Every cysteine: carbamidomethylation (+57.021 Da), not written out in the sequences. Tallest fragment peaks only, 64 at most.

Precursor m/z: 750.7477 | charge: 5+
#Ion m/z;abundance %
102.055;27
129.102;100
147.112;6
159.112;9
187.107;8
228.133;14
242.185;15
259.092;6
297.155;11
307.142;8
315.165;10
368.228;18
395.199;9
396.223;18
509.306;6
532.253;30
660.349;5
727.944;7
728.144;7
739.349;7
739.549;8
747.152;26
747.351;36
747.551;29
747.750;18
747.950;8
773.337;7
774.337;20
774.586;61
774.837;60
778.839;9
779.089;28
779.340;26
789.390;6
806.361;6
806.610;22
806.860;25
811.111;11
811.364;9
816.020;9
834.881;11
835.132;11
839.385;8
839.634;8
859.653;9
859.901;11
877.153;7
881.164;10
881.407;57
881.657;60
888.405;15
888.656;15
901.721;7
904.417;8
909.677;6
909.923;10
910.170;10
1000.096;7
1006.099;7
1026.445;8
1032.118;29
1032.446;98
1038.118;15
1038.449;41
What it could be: no peptide assigned
Measured neutral mass: 3748.702 Da

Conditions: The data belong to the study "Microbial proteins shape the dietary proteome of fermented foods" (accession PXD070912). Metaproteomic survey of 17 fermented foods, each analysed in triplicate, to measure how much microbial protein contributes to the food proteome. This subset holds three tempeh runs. Sample conditions: material: tempeh; extract: SDS lysate, S-Trap tryptic peptides. Proteolysis was carried out with trypsin. Precursors were fragmented using HCD; instrument: Orbitrap Exploris 480.